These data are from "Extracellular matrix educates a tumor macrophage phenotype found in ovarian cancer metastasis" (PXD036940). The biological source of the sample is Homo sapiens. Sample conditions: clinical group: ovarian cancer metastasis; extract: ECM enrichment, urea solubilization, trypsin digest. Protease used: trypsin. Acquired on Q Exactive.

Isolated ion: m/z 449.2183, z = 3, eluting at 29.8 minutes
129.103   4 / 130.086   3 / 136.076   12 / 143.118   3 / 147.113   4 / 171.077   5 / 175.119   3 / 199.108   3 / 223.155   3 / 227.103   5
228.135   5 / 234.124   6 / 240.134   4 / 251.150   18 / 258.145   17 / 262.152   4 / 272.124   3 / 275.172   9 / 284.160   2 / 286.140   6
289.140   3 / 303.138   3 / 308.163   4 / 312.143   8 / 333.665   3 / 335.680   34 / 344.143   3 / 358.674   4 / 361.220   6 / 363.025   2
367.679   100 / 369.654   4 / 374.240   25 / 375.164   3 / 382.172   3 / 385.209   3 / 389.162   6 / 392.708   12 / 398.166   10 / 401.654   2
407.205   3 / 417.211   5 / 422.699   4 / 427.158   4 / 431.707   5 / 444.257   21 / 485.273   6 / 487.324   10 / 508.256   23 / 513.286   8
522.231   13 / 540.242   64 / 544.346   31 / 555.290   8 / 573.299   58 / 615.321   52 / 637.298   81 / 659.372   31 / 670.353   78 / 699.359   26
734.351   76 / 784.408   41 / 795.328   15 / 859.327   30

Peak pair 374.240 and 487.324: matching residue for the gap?
With a residue mass of 113.084, leucine or isoleucine (L/I) matches the gap of 113.084.

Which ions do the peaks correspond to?
147.113 -> y1 +K, 275.172 -> y2 +Q, 374.240 -> y3 +V, 487.324 -> y4 +L, 544.346 -> y5 +G, 659.372 -> y6 +N[Deamidated], 251.150 -> b2 +LH, 540.242 -> b5 +SSD, 344.143 -> b6^2+ +M[Oxidation], 401.654 -> b7^2+ +N[Deamidated], 859.327 -> b8 +G, 129.103 -> y1-H2O, 130.086 -> y1-NH3, 258.145 -> y2-NH3, 407.205 -> b4-H2O, 522.231 -> b5-H2O, 795.328 -> b8-CH4SO, 223.155 -> a2, 286.140 -> internal-N[Deamidated]GL, 385.209 -> internal-N[Deamidated]GLV, 427.158 -> internal-HSSD

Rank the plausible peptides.
LHSSDM[Oxidation]N[Deamidated]GLVQK 99%

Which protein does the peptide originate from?
Laminin subunit alpha-4 (LAMA4, Q16363), residues 608 to 619.

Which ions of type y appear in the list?
y1, y2, y3, y4, y5 and y6.